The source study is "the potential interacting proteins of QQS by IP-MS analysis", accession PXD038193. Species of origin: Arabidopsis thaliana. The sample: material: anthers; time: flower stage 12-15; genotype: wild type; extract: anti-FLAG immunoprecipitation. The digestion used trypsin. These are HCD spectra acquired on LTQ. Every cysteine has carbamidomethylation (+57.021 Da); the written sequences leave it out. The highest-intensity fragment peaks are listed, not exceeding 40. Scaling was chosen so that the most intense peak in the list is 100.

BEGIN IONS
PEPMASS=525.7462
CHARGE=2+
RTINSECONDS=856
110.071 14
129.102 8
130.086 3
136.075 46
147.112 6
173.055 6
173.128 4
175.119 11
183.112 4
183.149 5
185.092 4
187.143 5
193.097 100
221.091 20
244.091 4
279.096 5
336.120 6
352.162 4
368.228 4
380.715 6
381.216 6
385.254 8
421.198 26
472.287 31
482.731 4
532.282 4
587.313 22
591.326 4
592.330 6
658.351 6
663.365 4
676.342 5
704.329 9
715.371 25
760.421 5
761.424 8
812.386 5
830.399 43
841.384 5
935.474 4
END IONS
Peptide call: GYDGADSPIR
Reliability: possible
Could also be: GYDGADSPLR (possible)
The I/L forms fit the peaks equally well.
Peak assignments (top candidate):
- Imm-Y, 136.08
- internal-DG, 173.06
- y1, 175.12
- internal-SP, 185.09
- a2, 193.10
- b2, 221.09
- internal-DGA, 244.09
- internal-YD, 279.10
- b3, 336.12
- y3-NH3, 368.23
- y3, 385.25
- y4, 472.29
- y5, 587.31
- y6, 658.35
- y7, 715.37
- y8-H2O, 812.39
- y8, 830.40